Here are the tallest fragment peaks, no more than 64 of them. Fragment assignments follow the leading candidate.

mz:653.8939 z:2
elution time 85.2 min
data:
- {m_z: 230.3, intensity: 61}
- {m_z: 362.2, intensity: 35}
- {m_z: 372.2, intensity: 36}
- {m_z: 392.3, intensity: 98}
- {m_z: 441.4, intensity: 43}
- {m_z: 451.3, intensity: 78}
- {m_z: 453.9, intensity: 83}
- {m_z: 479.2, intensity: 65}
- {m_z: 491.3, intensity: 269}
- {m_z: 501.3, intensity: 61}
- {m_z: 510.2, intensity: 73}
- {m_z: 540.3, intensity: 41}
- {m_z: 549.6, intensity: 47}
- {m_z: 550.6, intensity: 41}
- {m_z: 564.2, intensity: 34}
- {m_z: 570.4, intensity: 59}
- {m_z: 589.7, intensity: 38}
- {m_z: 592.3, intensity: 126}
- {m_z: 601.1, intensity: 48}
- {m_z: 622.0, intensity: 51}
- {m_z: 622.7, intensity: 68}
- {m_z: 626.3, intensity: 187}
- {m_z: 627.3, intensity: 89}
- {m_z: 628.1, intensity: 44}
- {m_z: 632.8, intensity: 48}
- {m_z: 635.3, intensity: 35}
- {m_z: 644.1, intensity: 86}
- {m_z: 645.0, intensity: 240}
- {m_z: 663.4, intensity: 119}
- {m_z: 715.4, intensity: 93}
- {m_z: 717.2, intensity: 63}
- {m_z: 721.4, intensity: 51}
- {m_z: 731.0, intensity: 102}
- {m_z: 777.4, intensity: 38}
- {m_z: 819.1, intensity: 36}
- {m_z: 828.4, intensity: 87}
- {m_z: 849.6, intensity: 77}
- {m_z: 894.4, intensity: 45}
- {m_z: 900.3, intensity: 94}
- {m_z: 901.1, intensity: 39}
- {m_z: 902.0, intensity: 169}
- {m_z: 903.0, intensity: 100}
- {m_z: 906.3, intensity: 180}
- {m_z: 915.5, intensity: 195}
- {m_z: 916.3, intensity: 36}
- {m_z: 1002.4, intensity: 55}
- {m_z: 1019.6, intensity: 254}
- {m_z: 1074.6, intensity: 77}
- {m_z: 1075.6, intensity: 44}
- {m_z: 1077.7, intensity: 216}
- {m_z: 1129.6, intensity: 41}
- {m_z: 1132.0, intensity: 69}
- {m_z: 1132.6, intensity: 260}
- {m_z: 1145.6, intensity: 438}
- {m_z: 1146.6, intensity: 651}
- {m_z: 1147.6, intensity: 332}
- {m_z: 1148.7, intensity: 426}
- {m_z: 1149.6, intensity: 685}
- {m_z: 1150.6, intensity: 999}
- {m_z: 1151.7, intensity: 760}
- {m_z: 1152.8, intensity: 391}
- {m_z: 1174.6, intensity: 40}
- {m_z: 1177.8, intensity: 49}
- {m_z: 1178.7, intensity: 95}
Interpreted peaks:
m/z 392.3: b1
m/z 451.3: a2
m/z 479.2: b2
m/z 592.3: b3
m/z 626.3: y5-H2O
m/z 627.3: y5-H2O isotope
m/z 645.0: precursor-H2O++
m/z 663.4: b4
m/z 715.4: y6
m/z 828.4: y7
m/z 915.5: y8
m/z 916.3: y8 isotope
m/z 1019.6: b7
m/z 1132.6: b8
Interpretation: (+304.21)-SSLAWGLLR, probability 0.99
Chemical formula: C54[13C]7H100N14[15N]2O15; Theoretical neutral mass: 1305.7730 Da; Mass error: +0.2 ppm; Share of listed intensity explained: 20%; Backbone bonds with an ion: 6 of 8; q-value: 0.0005; Order not shown by the fragments: W5-L7

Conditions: Sample species: Mus musculus. Recorded for this sample: material: liver; mixed channels: liver from 8 mouse strains (129S1/SvImJ, A/J, C57BL/6J, CAST/EiJ, NOD/ShiLtJ, NZO/HlLtJ, PWK/PhJ, WSB/EiJ). Protease used: trypsin. Instrument: Orbitrap Eclipse (fragmentation by CID). Expect fragment mass errors of up to 0.5 m/z.